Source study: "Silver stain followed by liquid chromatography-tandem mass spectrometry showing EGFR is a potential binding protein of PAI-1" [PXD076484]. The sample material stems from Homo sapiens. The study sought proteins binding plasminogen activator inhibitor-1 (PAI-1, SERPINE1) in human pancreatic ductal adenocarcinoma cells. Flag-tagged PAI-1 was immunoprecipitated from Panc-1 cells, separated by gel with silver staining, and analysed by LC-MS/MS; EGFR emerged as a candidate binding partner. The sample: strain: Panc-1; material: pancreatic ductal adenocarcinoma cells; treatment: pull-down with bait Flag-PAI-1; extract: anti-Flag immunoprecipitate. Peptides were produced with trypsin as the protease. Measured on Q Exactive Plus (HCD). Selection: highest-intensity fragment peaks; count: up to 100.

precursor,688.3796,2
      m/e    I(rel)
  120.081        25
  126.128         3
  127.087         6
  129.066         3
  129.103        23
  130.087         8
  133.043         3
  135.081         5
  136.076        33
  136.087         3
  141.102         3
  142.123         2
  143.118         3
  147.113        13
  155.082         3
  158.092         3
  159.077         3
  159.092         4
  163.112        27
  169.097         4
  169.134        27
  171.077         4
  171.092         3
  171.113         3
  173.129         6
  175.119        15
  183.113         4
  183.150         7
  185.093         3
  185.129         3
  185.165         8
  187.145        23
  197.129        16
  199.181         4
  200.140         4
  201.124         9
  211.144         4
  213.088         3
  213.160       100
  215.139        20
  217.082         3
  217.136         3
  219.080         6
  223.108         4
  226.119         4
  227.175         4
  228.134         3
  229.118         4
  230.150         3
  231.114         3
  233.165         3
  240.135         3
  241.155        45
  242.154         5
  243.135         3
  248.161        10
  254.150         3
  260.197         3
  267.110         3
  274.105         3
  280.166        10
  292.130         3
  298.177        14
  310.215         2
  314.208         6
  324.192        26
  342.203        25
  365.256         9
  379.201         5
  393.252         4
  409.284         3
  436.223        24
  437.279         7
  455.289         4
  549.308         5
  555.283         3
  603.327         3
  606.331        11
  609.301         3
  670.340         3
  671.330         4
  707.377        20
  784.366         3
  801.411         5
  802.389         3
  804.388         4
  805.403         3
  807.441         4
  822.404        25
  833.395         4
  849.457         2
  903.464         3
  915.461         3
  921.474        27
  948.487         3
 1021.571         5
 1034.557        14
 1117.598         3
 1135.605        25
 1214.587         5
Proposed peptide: [Delta:H(2)C(2)]-TLTIVDTGIGMTK - 40% or [Delta:H(2)C(2)]-TLTLVDTGIGMTK - 40% or another sequence or form - 20%
The sequence fits with Ile and with Leu.
Peak identities (top candidate): 129.10 y1-H2O+, 130.09 y1-NH3+, 143.12 GI-CO internal, 147.11 y1+, 159.08 TG internal, 171.11 GI internal, 187.15 LT-CO internal, 197.13 LT-H2O internal, 213.16 a2+, 215.14 LT internal, 217.08 DT internal, 228.13 GIG internal, 230.15 y2-H2O+, 241.16 b2+, 248.16 y2+, 274.11 DTG internal, 314.21 a3+, 324.19 b3-H2O+, 342.20 b3+, 379.20 y3+, 436.22 y4+, 437.28 b4-H2O+, 455.29 b4+, 549.31 y5+, 606.33 y6+, 707.38 y7+, 804.39 y8-H2O+, 822.40 y8+, 903.46 y9-H2O+, 921.47 y9+, 1034.56 y10+, 1117.60 y11-H2O+, 1135.61 y11+